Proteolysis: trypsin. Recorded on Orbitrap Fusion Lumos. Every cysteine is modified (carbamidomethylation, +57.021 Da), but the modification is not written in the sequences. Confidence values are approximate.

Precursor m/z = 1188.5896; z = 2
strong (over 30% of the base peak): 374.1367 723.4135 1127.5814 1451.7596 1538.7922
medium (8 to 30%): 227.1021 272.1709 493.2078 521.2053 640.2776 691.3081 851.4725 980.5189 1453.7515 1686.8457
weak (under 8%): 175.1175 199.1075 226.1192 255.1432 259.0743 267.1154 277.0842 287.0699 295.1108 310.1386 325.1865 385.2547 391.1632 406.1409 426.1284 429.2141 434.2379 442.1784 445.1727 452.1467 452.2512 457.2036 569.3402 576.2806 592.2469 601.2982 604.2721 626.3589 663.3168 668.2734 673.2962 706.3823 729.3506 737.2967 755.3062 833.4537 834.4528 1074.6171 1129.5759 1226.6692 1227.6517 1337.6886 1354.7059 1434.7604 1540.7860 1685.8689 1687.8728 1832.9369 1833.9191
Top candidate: VAPEM(+15.99)FFSPQVFEQPGPSIPR
Match probability: 0.99
Molecular formula: C110H162N26O31S
Calculated mass: 2375.1620 Da
Measured neutral mass: 2375.165 Da
Ions assigned: 175.1175 = y1 | 199.1075 = internal-PE-CO | 226.1192 = internal-PQ | 227.1021 = internal-PE | 255.1432 = y2-NH3 | 259.0743 = internal-EM(+15.99)-H2O | 267.1154 = internal-M(+15.99)F-CO | 272.1709 = y2 | 277.0842 = internal-EM(+15.99) | 295.1108 = internal-M(+15.99)F | 325.1865 = internal-PQV | 374.1367 = internal-PEM(+15.99) | 385.2547 = y3 | 442.1784 = internal-M(+15.99)FF | 445.1727 = internal-APEM(+15.99) | 452.2512 = internal-PGPSI | 521.2053 = internal-PEM(+15.99)F | 569.3402 = y5 | 601.2982 = internal-PQVFE | 626.3589 = y6 | 663.3168 = a6 | 668.2734 = internal-PEM(+15.99)FF | 673.2962 = b6-H2O | 691.3081 = b6 | 706.3823 = y7-NH3 | 723.4135 = y7 | 729.3506 = internal-PQVFEQ | 755.3062 = internal-PEM(+15.99)FFS | 833.4537 = y8-H2O | 834.4528 = y8-NH3 | 851.4725 = y8 | 980.5189 = y9 | 1127.5814 = y10 | 1337.6886 = y12-NH3 | 1354.7059 = y12 | 1451.7596 = y13 | 1538.7922 = y14 | 1685.8689 = y15 | 1832.9369 = y16